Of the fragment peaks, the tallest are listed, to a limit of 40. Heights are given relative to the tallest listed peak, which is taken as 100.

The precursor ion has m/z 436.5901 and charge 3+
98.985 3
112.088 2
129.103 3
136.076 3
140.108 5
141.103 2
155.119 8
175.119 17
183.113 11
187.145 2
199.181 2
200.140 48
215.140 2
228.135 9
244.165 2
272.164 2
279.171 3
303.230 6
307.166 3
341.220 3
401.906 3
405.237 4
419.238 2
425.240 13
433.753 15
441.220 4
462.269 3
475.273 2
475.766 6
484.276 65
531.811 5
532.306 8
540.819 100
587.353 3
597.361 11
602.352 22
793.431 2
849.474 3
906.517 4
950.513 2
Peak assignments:
mz,ion
175.119,y1+ +R
441.220,y3+ +HE
433.753,y7++
484.276,y8++ +T
540.819,y9++ +L
597.361,y10++ +L
228.135,b2+ +NL
341.220,b3+ +L
849.474,y7-NH3+
950.513,y8-NH3+
475.273,y8-H2O++
475.766,y8-NH3++
531.811,y9-H2O++
532.306,y9-NH3++
425.240,b4-NH3+
200.140,a2+
187.145,int(LT-CO)
215.140,int(LT)
272.164,int(LTG)
112.088,imm R-NH3
Peptide matches:
#1 NLLTGLVRHER (near certain)
Share of listed intensity explained: 77%
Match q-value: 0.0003
Protein: Large ribosomal subunit protein bL17m (MRPL17, Q9NRX2)
Protein positions: 31-41
Protein's organism: Homo sapiens
Observed mass: 1306.748 Da
Stretches of unproven order: G5-R8, H9-E10

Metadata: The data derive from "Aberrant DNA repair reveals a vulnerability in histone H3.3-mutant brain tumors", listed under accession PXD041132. In terms of species, the sample is from Homo sapiens. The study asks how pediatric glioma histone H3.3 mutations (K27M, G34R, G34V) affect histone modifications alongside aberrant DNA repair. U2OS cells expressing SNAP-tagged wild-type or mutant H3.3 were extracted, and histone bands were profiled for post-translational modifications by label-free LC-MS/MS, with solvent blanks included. The sample: strain: U2OS; material: cells (histone gel bands from total extract). The proteins had been digested by trypsin. Precursors were fragmented using HCD; instrument: Q Exactive HF.